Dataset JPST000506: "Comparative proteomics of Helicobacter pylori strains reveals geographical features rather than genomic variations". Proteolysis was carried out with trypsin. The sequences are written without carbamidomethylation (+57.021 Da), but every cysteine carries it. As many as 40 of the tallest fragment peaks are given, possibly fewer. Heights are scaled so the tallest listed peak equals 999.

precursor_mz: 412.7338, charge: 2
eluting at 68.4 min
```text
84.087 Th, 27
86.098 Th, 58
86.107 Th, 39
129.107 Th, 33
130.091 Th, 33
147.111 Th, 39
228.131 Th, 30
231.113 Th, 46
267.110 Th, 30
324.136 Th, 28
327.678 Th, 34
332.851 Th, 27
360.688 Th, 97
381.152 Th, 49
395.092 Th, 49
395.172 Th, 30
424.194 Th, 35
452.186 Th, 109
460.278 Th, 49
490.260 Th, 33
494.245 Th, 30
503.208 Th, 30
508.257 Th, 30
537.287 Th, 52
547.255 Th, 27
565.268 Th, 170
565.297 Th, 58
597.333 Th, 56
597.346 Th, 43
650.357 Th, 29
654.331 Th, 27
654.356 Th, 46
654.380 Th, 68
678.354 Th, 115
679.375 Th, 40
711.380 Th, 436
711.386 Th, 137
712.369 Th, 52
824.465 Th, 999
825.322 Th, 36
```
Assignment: LGGHEAIK
Estimated probability: 99%
PTMs: none; Elemental formula: C36H61N11O11; Mass error: -2.6 ppm; Cleavages seen: 7 of 7; From protein: Small ribosomal subunit protein uS9 (rpsI, P66637); Location: 37-44; Organism: Helicobacter pylori; Termini: one end was not made by the enzyme; Order not fixed by the main ion series: none
Identified fragments:
- imm. L/I, 86.098
- y1, 147.111
- b3, 228.131
- y6++, 327.678
- int(GGHE), 381.152
- y4, 460.278
- b5, 494.245
- b6-H2O, 547.255
- b6, 565.268
- y5, 597.333
- a7, 650.357
- y6, 654.356
- b7, 678.354
- y7, 711.380